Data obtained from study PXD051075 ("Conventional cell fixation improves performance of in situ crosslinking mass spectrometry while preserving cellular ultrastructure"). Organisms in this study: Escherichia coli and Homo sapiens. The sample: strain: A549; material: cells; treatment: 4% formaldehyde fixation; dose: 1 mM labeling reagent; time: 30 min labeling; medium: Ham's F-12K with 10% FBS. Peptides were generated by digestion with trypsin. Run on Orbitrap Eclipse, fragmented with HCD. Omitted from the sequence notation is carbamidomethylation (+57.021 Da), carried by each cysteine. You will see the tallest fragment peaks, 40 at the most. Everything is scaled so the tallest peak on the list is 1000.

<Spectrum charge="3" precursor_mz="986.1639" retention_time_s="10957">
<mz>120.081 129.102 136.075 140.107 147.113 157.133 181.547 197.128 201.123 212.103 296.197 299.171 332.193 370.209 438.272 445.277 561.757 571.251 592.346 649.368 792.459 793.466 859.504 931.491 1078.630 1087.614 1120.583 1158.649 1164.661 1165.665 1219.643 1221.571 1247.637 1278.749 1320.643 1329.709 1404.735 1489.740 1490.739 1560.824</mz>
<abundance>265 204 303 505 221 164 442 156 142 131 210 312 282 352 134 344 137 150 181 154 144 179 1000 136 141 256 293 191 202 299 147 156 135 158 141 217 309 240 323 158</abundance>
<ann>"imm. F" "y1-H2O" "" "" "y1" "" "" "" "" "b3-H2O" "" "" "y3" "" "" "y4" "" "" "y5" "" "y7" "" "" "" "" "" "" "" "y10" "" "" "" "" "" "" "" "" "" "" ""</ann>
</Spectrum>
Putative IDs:
* AASADSTTEGTPADGFTVLSTK(+56.03)SLFLGQK | 25%
Neutral mass: 2955.470 Da